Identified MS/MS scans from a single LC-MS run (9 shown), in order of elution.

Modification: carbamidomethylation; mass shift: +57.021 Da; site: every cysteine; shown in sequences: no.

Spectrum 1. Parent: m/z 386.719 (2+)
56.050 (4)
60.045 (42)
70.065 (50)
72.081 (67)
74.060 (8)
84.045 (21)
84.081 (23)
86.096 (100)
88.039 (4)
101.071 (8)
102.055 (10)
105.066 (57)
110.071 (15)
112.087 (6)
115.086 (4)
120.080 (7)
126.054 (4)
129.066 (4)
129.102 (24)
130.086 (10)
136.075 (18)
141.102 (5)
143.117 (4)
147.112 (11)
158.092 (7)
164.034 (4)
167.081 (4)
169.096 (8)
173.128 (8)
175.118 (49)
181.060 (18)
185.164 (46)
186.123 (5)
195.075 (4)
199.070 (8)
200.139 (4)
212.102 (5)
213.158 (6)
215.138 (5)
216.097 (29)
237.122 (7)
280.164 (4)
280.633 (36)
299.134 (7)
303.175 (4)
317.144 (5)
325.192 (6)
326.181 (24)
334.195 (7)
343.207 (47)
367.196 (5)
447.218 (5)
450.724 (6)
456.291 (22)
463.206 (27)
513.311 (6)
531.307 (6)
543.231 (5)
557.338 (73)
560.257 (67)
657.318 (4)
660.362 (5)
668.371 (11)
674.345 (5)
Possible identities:
#1 SQTLPAR, probability 95%
Modified residues: none; Chemical formula: C32H57N11O11; Bonds covered: 4 of 6
Annotated peaks: y1 175.118 | y3 343.207 | y4 456.291 | y5 557.338 | b2 216.097 | b3 317.144 | y1-NH3 158.092 | y3-NH3 326.181 | y6-NH3 668.371 | y6-H2O(2+) 334.195 | b2-NH3 199.070 | b3-H2O 299.134 | a1 60.045 | int(PA-CO) 141.102 | int(PA) 169.096 | int(TL) 215.138 | imm(P) 70.065 | imm(T) 74.060 | imm(Q-NH3) 84.045 | imm(L/I) 86.096 | imm(Q) 101.071 | imm(R-NH3) 112.087

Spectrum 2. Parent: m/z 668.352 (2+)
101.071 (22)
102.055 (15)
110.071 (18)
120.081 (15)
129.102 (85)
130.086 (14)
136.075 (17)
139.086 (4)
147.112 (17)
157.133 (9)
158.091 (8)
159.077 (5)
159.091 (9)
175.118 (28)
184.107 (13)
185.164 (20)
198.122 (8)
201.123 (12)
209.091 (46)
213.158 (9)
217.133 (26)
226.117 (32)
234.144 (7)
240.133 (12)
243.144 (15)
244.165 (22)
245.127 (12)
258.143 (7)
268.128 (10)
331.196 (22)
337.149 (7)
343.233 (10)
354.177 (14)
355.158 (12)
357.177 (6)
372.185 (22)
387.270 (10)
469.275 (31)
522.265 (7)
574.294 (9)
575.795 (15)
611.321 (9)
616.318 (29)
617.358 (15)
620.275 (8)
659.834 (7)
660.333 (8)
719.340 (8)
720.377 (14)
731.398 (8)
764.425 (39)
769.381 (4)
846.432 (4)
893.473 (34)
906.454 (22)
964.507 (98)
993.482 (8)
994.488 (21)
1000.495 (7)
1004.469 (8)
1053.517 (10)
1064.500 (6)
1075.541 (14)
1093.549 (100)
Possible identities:
#1 NKEAEFTELVR, probability 99%
Modified residues: none; Chemical formula: C58H94N16O20; Bonds covered: 8 of 10
Annotated peaks: y1 175.118 | y3 387.270 | y5 617.358 | y6 764.425 | y7 893.473 | y8 964.507 | y9 1093.549 | y10(2+) 611.321 | b2 243.144 | b3 372.185 | b6 719.340 | y1-NH3 158.091 | y9-H2O 1075.541 | b2-NH3 226.117 | b3-H2O 354.177 | b3-NH3 355.158 | precursor-NH3(2+) 659.834 | int(LV-CO) 185.164 | int(LV) 213.158 | int(KE-H2O) 240.133 | int(KE) 258.143 | imm(E) 102.055 | imm(F) 120.081 | precursor-NH3(2+) 13C 660.333

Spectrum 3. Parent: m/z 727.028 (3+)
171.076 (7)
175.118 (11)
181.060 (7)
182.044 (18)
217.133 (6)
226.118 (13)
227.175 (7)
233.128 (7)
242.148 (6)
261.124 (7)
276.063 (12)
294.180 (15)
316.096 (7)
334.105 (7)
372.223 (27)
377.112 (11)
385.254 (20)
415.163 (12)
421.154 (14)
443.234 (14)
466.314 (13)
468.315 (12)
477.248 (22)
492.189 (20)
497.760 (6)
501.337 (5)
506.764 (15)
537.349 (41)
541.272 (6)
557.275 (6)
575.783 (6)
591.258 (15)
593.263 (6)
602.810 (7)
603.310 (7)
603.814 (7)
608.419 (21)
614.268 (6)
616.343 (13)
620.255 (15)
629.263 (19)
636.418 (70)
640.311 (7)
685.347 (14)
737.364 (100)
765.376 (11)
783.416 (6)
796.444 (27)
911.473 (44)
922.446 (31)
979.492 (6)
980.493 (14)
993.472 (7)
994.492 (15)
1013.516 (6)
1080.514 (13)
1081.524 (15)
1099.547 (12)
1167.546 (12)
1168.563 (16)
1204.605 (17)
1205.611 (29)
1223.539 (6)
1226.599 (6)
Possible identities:
#1 RPLVAVCDTSSAGQPYCAVK, probability 99%
Modified residues: only the fixed ones; Chemical formula: C92H151N27O30S2; Bonds covered: 12 of 19
Annotated peaks: y4 477.248 | y5 640.311 | y6 737.364 | y8 922.446 | y9 993.472 | y10 1080.514 | y11 1167.546 | b4 466.314 | b5 537.349 | b6 636.418 | b7 796.444 | b8 911.473 | b9(2+) 506.764 | b10 1099.547 | b3-H2O(2+) 175.118 | b9-H2O(2+) 497.760 | b10-H2O(2+) 541.272 | b11-H2O 1168.563 | a6 608.419 | int(QP) 226.118 | int(PY-CO) 233.128 | int(PY) 261.124 | int(CD) 276.063 | int(CDT) 377.112 | int(PYC) 421.154 | int(PYCA) 492.189 | int(PYCAV) 591.258 | y10 13C 1081.524

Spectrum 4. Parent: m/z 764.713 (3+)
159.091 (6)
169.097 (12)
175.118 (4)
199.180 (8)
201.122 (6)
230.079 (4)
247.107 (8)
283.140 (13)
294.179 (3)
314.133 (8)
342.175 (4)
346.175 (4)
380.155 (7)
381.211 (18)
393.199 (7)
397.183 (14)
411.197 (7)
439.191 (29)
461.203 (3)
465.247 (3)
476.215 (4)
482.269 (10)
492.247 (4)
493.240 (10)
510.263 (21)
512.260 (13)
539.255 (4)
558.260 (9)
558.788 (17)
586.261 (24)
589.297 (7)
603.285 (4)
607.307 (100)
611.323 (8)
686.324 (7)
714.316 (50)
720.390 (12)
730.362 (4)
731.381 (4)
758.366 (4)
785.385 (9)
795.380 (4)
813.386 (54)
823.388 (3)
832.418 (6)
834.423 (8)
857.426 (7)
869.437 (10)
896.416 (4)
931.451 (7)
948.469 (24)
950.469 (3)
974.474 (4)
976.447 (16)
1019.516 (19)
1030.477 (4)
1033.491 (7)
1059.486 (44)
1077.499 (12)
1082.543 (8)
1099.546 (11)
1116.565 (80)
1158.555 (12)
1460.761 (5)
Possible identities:
#1 SDVHFQVYTVPANNLPESFK, probability 99%
Modified residues: none; Chemical formula: C105H154N26O32; Bonds covered: 15 of 19
Annotated peaks: y2 294.179 | y3 381.211 | y4 510.263 | y5 607.307 | y6 720.390 | y7 834.423 | y8 948.469 | y9 1019.516 | y10 1116.565 | y10(2+) 558.788 | b4 439.191 | b5 586.261 | b6 714.316 | b7 813.386 | b8 976.447 | b9 1077.499 | b9(2+) 539.255 | y4-H2O 492.247 | y5-H2O 589.297 | y8-NH3 931.451 | y10-NH3 1099.546 | y13-H2O(2+) 731.381 | b7-H2O 795.380 | b9-H2O 1059.486 | b10-H2O 1158.555 | a4 411.197 | a6 686.324 | int(PA) 169.097 | int(TV) 201.122 | int(PAN) 283.140 | int(PES) 314.133 | int(NNL) 342.175 | int(PANN) 397.183 | int(PESF) 461.203 | int(VHFQ) 512.260

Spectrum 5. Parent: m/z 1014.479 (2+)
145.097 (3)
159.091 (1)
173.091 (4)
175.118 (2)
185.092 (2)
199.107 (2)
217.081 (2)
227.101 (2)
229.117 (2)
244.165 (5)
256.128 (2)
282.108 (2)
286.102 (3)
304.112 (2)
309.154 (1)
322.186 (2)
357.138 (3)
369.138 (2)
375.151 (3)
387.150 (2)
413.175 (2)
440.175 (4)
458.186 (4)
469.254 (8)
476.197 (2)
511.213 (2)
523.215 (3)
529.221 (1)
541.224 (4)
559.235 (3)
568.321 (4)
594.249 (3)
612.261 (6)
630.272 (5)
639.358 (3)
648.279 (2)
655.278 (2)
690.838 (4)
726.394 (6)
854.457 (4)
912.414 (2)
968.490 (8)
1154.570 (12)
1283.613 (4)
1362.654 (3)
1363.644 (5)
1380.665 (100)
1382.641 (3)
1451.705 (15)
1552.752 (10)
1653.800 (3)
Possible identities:
#1 TASDTTAPEWNQSAVFFR, probability 99%
Modified residues: none; Chemical formula: C90H130N24O30; Bonds covered: 15 of 17
Annotated peaks: y1 175.118 | y2 322.186 | y3 469.254 | y4 568.321 | y5 639.358 | y6 726.394 | y7 854.457 | y8 968.490 | y9 1154.570 | y10 1283.613 | y11 1380.665 | y11(2+) 690.838 | y12 1451.705 | y13 1552.752 | y14 1653.800 | b2 173.091 | b4 375.151 | b5 476.197 | b7 648.279 | y11-H2O 1362.654 | y11-NH3 1363.644 | b4-H2O 357.138 | b5-H2O 458.186 | b6-H2O 559.235 | b7-H2O 630.272 | a2 145.097 | int(PE-CO) 199.107 | int(DT) 217.081 | int(PE) 227.101 | int(SDT-H2O) 286.102 | int(SDT) 304.112 | int(PEWNQ) 655.278 | imm(W) 159.091

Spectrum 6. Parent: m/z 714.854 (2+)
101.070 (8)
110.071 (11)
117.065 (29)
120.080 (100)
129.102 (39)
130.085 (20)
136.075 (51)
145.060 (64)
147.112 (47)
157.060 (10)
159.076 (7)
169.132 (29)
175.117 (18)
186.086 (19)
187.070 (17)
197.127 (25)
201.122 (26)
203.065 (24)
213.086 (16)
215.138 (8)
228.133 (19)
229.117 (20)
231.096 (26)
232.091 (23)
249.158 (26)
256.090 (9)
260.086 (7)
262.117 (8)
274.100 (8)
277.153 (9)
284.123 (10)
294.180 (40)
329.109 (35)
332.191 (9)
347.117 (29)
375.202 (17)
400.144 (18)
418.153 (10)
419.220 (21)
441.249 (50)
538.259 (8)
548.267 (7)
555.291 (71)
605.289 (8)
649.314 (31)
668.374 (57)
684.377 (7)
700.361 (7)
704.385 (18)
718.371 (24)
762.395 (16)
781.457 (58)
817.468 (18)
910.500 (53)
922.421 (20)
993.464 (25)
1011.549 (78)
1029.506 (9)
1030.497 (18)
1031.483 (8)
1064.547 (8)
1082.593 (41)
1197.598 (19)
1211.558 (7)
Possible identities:
#1 SGSDATEILNFFK, probability 99%
Modified residues: none; Chemical formula: C64H97N15O22; Bonds covered: 11 of 12
Annotated peaks: y1 147.112 | y2 294.180 | y3 441.249 | y4 555.291 | y5 668.374 | y6 781.457 | y7 910.500 | y8 1011.549 | y9 1082.593 | y10 1197.598 | b2 145.060 | b3 232.091 | b4 347.117 | b5 418.153 | y1-H2O 129.102 | y1-NH3 130.085 | y2-NH3 277.153 | y4-NH3 538.259 | b4-H2O 329.109 | b5-H2O 400.144 | a2 117.065 | int(DA-CO) 159.076 | int(DA) 187.070 | int(SD) 203.065 | int(TE-H2O) 213.086 | int(LN) 228.133 | int(TE) 231.096 | int(SDA-H2O) 256.090 | int(GSD) 260.086 | int(NF) 262.117 | int(SDA) 274.100 | int(LNF) 375.202 | imm(F) 120.080

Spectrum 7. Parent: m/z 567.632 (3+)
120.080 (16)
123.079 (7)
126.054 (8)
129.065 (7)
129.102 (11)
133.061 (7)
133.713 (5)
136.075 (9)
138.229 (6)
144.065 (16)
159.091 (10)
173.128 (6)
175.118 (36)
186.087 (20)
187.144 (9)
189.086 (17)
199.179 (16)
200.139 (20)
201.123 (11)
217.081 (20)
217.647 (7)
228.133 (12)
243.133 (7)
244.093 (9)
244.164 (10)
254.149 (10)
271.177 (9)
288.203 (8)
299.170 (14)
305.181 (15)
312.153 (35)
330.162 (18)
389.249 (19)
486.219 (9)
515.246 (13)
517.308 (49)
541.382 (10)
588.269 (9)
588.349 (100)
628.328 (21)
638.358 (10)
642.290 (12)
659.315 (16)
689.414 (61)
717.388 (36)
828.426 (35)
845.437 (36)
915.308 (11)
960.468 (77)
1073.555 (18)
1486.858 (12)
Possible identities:
#1 DTLANLLDQEAQTLR, probability 99%
Modified residues: none; Chemical formula: C71H121N21O27; Bonds covered: 12 of 14
Annotated peaks: y1 175.118 | y2 288.203 | y3 389.249 | y4 517.308 | y5 588.349 | y6 717.388 | y7 845.437 | y8 960.468 | y9 1073.555 | b2 217.081 | b3 330.162 | b5 515.246 | b6 628.328 | y2-NH3 271.177 | y7-NH3 828.426 | b3-H2O 312.153 | a2 189.086 | int(AN) 186.087 | int(NL-CO) 200.139 | int(NL) 228.133 | int(DQ) 244.093 | int(LAN) 299.170 | int(LDQE) 486.219

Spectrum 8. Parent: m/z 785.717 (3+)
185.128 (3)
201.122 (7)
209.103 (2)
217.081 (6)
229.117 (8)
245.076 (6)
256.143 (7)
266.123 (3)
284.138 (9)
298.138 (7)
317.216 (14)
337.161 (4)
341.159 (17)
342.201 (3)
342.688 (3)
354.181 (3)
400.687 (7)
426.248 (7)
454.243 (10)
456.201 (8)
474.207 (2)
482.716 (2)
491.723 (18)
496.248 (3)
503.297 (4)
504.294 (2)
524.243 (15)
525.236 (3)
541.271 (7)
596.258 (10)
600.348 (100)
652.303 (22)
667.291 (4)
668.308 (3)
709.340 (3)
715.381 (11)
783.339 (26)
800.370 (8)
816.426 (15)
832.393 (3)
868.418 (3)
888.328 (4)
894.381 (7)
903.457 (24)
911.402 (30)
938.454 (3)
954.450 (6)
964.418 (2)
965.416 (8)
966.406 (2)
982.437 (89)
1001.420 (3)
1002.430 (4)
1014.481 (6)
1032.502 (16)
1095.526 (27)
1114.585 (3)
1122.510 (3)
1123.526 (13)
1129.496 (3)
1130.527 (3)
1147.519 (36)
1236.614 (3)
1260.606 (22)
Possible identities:
#1 DSIAAQMQHILDESTDPWGIK, probability 98%
Modified residues: none; Chemical formula: C102H159N27O35S; Bonds covered: 10 of 20
Annotated peaks: y3 317.216 | y4 503.297 | y5 600.348 | y6 715.381 | y7 816.426 | y8 903.457 | y9 1032.502 | y10 1147.519 | y11 1260.606 | b9 982.437 | b9(2+) 491.723 | b10 1095.526 | y9-H2O 1014.481 | y10-H2O 1129.496 | b3-H2O 298.138 | b9-H2O 964.418 | b9-NH3 965.416 | b9-H2O(2+) 482.716 | a9 954.450 | int(IA) 185.128 | int(SI) 201.122 | int(ES) 217.081 | int(LD) 229.117 | int(DE) 245.076 | int(PW-CO) 256.143 | int(QH) 266.123 | int(PW) 284.138 | int(PWG) 341.159 | int(ILD) 342.201 | int(PWGI) 454.243

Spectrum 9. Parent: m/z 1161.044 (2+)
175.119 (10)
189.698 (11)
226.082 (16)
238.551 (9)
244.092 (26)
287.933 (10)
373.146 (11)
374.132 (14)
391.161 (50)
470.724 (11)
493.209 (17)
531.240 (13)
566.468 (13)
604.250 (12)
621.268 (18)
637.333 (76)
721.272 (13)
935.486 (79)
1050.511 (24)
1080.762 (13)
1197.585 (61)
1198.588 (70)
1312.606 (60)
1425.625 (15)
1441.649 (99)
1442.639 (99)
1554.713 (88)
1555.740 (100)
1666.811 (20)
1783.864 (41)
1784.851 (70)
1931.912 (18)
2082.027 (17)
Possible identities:
#1 QDFFTQLEDFDANIGEIYR, probability 99%
Modified residues: none; Chemical formula: C105H149N25O35; Bonds covered: 11 of 18
Annotated peaks: y1 175.119 | y5 637.333 | y8 935.486 | y9 1050.511 | y10 1197.585 | y11 1312.606 | y12 1441.649 | y13 1554.713 | y15 1783.864 | b2 244.092 | b3 391.161 | b2-H2O 226.082 | b3-H2O 373.146 | b3-NH3 374.132 | b5-H2O 621.268 | y10 13C 1198.588

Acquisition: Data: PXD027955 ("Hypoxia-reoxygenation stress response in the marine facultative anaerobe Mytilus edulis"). The sample derives from Mytilus edulis. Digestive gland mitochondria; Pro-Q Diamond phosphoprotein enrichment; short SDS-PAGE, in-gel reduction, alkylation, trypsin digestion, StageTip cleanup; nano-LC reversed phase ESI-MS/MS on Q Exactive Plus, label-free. Sample details: material: digestive gland mitochondria; extract: phosphoprotein enrichment; treatment: normoxic control. Digestion: trypsin.